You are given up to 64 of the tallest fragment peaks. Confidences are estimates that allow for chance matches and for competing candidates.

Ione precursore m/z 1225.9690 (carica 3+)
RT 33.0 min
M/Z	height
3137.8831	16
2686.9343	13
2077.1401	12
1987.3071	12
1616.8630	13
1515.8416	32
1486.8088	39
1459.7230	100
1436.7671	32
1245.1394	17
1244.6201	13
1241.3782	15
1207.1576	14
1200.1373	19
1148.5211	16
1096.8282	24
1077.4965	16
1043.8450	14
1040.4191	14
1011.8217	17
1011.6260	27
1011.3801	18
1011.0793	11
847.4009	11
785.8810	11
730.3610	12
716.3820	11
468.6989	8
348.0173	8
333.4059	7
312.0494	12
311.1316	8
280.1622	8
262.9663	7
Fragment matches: 716.3820 (y6), 730.3610 (y13^2), 785.8810 (y14-NH3^2), 847.4009 (y7), 1077.4965 (y9), 1148.5211 (y10), 1244.6201 (y23^2), 1436.7671 (y27^2), 1459.7230 (y13)
Candidate: FTQAGAEVSALLGRIPSAVGYQPTLATEMGNLQER (confidence 60%)

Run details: The sample originates from Caulobacter vibrioides NA1000. Cleaved with trypsin. Fragmentation by HCD; spectra measured on Q Exactive.